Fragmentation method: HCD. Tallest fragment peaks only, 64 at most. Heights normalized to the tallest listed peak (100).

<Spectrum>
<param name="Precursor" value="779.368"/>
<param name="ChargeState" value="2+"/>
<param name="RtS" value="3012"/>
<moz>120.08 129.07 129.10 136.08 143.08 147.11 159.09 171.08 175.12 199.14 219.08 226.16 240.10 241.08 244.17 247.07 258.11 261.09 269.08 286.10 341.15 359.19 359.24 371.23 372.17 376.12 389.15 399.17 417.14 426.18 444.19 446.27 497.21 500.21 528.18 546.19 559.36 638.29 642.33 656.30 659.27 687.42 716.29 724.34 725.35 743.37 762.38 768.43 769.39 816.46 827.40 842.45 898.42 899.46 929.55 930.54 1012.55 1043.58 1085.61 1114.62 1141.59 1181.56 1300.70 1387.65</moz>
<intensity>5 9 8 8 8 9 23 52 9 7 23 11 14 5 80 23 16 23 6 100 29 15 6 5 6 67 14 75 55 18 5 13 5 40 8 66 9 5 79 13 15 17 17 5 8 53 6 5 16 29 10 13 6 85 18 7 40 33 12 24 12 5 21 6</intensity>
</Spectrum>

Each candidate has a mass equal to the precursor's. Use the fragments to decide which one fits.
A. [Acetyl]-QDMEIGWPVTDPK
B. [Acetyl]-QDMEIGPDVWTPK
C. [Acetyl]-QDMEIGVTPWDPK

[Acetyl]-QDMEIGVTPWDPK, candidate C. Matched b and y ions per candidate: 14 for A, 13 for B and 16 for C.

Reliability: 99%
Fragment assignments: y(1) +K 147.11 | y(2) +P 244.17 | y(3) +D 359.19 | y(5) +PW 642.33 | y(6) +T 743.37 | y(7) +V 842.45 | y(8) +G 899.46 | y(9) +I 1012.55 | y(10) +E 1141.59 | y(12) +DM 1387.65 | b(1) +[Acetyl]-Q 171.08 | b(2) +D 286.10 | b(3) +M 417.14 | b(4) +E 546.19 | b(5) +I 659.27 | b(6) +G 716.29 | y(1)-H2O 129.10 | y(2)-H2O 226.16 | b(2)-NH3 269.08 | b(4)-H2O 528.18 | a(1) 143.08 | a(2) 258.11 | a(3) 389.15 | internal-DM-CO 219.08 | internal-DM 247.07 | internal-ME 261.09 | internal-IGVT 371.23 | internal-DME 376.12 | internal-PWD 399.17 | internal-TPWD 500.21 | imm(W) 159.09